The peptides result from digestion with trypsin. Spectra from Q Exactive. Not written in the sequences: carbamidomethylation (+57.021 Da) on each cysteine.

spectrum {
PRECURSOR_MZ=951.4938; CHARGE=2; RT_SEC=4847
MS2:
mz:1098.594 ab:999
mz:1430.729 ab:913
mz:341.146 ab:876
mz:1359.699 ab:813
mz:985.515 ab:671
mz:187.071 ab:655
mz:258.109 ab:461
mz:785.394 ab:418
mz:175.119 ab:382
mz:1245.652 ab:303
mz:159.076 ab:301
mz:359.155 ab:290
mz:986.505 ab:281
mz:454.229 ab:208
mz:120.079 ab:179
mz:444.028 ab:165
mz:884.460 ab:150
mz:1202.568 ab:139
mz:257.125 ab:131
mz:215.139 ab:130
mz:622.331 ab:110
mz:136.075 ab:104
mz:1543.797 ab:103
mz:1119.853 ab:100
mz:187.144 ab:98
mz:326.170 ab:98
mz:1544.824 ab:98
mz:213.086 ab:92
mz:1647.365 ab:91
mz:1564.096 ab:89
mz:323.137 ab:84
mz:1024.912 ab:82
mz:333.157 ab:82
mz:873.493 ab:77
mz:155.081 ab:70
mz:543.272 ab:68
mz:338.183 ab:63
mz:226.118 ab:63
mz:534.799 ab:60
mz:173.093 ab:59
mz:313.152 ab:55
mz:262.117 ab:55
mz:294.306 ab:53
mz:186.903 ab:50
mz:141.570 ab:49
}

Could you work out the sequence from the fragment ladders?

The precursor's neutral mass is 1900.973 Da, given m/z 951.4938 and charge 2+.

Starting from water plus a proton (19.018), the y series reads from the C-terminus:
y1 175.119: +156.101 = R
y2 338.183: +163.064 = Y
y 622.331: +284.148 = a mass that would fit Q + R
y 785.394: +163.063 = Y
y 884.460: +99.066 = V
y 985.515: +101.055 = T
y 1098.594: +113.079 = L/I
y 1245.652: +147.058 = F
y 1359.699: +114.047 = N
y 1430.729: +71.030 = A
Spacing between the final y ion and MH+: 471.25 = a gap, not read here

b ions, from the N-terminus, starting at a proton (1.007):
b 187.071: +186.064 = a mass that would fit W, or A + D, or E + G
b 258.109: +71.038 = A
b 359.155: +101.046 = T
b 543.272: +184.117 = a mass that would fit A + L/I

Given the precursor mass, the b ion at 359.155 and the y ion at 1430.729 break bonds that are 113.10 apart: L/I

These steps get as far as <gap 186.064>ATLANFLTVY<gap 284.148>YR, leaving the gaps open. Leu and Ile weigh the same, so both are written L.

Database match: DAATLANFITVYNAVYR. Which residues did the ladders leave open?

186.064 = DA (calculated 186.064)
284.148 = NAV (calculated 284.148)
The whole peptide comes to 1900.968 Da, against 1900.973 measured.

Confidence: 99%
Annotated peaks: 175.119 [y1], 338.183 [y2], 622.331 [y5], 785.394 [y6], 884.460 [y7], 985.515 [y8], 1098.594 [y9], 1245.652 [y10], 1359.699 [y11], 1430.729 [y12], 187.071 [b2], 258.109 [b3], 359.155 [b4], 543.272 [b6], 341.146 [b4-H2O], 454.229 [b5-H2O], 159.076 [a2], 155.081 [internal-AT-H2O], 173.093 [internal-AT], 187.144 [internal-TL-CO], 215.139 [internal-TL], 262.117 [internal-NF], 333.157 [internal-ANF], 120.079 [F immonium], 136.075 [Y immonium]